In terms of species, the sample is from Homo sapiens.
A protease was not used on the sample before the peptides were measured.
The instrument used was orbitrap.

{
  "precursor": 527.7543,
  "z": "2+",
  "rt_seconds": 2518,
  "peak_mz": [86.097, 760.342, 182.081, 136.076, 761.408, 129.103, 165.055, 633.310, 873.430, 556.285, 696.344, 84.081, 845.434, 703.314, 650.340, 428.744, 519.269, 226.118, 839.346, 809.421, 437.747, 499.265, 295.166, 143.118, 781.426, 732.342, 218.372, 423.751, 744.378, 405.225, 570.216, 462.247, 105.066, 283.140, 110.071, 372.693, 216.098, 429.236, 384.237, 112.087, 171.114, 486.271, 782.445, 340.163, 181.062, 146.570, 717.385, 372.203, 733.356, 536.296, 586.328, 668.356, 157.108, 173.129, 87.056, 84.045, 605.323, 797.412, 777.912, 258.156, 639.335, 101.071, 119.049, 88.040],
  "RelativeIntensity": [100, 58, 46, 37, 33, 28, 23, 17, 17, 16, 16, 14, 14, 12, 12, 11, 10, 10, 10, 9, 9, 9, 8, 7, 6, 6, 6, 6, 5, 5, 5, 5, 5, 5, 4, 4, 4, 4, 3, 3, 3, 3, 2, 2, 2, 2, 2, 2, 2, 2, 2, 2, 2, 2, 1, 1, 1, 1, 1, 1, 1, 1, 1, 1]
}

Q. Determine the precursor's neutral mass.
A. By the relation M = (m/z − 1.00728) × 2, M is 1053.494 Da.

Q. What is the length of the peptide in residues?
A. A total of 9 residues.

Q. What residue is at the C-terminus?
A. Tyrosine, written Y.

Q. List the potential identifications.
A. RVQDGM(ox)GLY
Estimated confidence: 99%

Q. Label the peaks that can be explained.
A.
182.081 → y1
295.166 → y2
384.237 → b3
499.265 → b4
556.285 → b5
703.314 → b6
760.342 → b7
873.430 → b8
696.344 → b7-64
732.342 → a7
845.434 → a8
143.118 → int. GL-28
171.114 → int. GL
84.045 → immonium Q-17
86.097 → immonium L/I
88.040 → immonium D
101.071 → immonium Q
112.087 → immonium R-17
136.076 → immonium Y
Another precursor seems to contribute: RTFGGNKLY (2+, m/z 528.29): b2 258.156, b3 405.225, b4 462.247, b5 519.269, b6 633.310, b7 761.408